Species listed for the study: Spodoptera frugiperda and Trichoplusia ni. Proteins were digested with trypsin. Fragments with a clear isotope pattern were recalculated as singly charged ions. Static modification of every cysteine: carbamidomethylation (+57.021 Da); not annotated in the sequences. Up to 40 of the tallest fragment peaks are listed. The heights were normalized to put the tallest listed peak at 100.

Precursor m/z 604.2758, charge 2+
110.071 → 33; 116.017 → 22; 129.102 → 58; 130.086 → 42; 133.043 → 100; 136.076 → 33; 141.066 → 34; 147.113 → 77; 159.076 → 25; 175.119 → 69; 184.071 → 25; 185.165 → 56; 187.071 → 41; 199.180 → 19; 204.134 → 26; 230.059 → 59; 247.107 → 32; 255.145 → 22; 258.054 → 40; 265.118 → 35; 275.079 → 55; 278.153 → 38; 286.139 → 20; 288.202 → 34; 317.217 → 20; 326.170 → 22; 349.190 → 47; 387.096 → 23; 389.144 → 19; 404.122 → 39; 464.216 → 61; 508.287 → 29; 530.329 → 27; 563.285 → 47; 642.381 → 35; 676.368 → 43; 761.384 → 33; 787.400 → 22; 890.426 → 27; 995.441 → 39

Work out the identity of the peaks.
147.113 (y1), 278.153 (y2), 349.190 (y3), 464.216 (y4), 563.285 (y5), 676.368 (y6), 275.079 (b2), 404.122 (b3), 129.102 (y1-H2O), 130.086 (y1-NH3), 787.400 (y7-NH3), 258.054 (b2-NH3), 387.096 (b3-NH3), 133.043 (a1), 159.076 (int(DA-CO)), 187.071 (int(DA)), 286.139 (int(VDA))

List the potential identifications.
CNEQLVDAMK, firm

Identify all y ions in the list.
y1, y2, y3, y4, y5 and y6.

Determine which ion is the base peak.
The ion a1 gives the peak at m/z 133.043; it corresponds to the first residue (C), charge 1+, minus CO.

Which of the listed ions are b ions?
b2 and b3.